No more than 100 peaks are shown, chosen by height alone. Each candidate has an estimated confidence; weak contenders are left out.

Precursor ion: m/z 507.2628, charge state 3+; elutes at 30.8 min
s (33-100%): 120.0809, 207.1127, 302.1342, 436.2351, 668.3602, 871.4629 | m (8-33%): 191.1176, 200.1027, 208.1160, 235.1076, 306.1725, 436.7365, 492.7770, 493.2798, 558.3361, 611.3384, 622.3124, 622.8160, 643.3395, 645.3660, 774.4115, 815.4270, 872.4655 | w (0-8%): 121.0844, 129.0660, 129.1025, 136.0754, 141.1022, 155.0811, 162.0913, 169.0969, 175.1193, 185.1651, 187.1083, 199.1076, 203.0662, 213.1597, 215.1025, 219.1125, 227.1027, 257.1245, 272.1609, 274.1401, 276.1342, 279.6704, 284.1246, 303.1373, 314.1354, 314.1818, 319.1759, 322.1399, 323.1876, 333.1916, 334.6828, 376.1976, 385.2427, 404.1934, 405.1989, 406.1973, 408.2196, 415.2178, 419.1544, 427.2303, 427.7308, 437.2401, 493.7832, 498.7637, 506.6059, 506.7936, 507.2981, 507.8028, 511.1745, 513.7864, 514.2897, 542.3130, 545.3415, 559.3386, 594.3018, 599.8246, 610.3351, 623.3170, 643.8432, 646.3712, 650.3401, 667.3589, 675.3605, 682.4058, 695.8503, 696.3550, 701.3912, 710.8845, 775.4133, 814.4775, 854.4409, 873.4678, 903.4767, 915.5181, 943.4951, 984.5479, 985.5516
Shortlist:
* SFSDVLPESPKSAR - 0.99
PTMs: none
Elemental formula: C66H106N18O23
Error: -0.8 ppm
Bond coverage: 10 of 13
Stretches of unproven order: S1-F2, P10-K11, S12-A13
Fragment ions:
175.1193 y1
333.1916 y3
558.3361 y5
279.6704 y5(2+)
645.3660 y6
323.1876 y6(2+)
774.4115 y7
871.4629 y8
436.2351 y8(2+)
984.5479 y9
492.7770 y9(2+)
542.3130 y10(2+)
599.8246 y11(2+)
643.3395 y12(2+)
235.1076 b2
322.1399 b3
594.3018 b11(2+)
314.1818 y6-18(2+)
854.4409 y8-17
427.2303 y8-18(2+)
419.1544 b4-18
207.1127 a2
185.1651 int VL-28
187.1083 int DV-28
199.1076 int PE-28
203.0662 int SD
213.1597 int VL
215.1025 int DV
227.1027 int PE
284.1246 int SDV-18
302.1342 int SDV
314.1354 int PES
415.2178 int SDVL
120.0809 immonium F
121.0844 immonium F M+1
208.1160 a2 M+1
303.1373 int SDV M+1
427.7308 y8-18(2+) M+1
436.7365 y8(2+) M+1
437.2401 y8(2+) M+2
493.2798 y9(2+) M+1
493.7832 y9(2+) M+2
559.3386 y5 M+1
643.8432 y12(2+) M+1
646.3712 y6 M+1
775.4133 y7 M+1
872.4655 y8 M+1
873.4678 y8 M+2
985.5516 y9 M+1

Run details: MS/MS fragmentation: HCD. Material: synthetic peptides.